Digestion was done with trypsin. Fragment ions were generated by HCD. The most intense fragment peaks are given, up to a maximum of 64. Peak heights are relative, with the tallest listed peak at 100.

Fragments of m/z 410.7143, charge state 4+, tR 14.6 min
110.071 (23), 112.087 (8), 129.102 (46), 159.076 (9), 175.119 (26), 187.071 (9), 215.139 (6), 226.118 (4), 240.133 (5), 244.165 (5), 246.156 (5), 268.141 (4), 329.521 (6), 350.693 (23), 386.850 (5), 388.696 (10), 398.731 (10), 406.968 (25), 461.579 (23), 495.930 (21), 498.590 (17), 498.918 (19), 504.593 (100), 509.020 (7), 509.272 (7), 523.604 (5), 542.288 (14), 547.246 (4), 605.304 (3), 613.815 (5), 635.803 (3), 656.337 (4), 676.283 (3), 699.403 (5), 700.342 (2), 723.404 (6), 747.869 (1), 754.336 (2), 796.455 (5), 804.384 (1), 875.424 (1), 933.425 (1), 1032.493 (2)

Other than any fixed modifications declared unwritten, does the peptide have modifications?
None.

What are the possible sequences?
#1 AGIKTHVEKEDGEAR | high

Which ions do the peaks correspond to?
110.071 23 imm H
112.087 8 imm R-NH3
129.102 46 ?
159.076 9 ?
175.119 26 y(1)+
187.071 9 ?
215.139 6 ?
226.118 4 ?
240.133 5 ?
244.165 5 ?
246.156 5 y(2)+
268.141 4 ?
329.521 6 ?
350.693 23 ?
386.850 5 ?
388.696 10 ?
398.731 10 ?
406.968 25 ?
461.579 23 ?
495.930 21 ?
498.590 17 ?
498.918 19 ?
504.593 100 y(13)+++
509.020 7 ?
509.272 7 ?
523.604 5 y(14)+++
542.288 14 ?
547.246 4 y(5)+
605.304 3 ?
613.815 5 ?
635.803 3 y(11)++
656.337 4 ?
676.283 3 y(6)+
699.403 5 ?
700.342 2 ?
723.404 6 ?
747.869 1 ?
754.336 2 ?
796.455 5 ?
804.384 1 y(7)+
875.424 1 ?
933.425 1 y(8)+
1032.493 2 y(9)+

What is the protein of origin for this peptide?
SNW domain-containing protein 1 (SNW1, Q13573), residues 336 to 350.

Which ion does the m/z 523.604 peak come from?
That's y(14)+++ at m/z 523.604, in other words the last 14 residues (GIKTHVEKEDGEAR), charge 3+.

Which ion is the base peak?
m/z 504.593 = y(13)+++; the last 13 residues (IKTHVEKEDGEAR), charge 3+.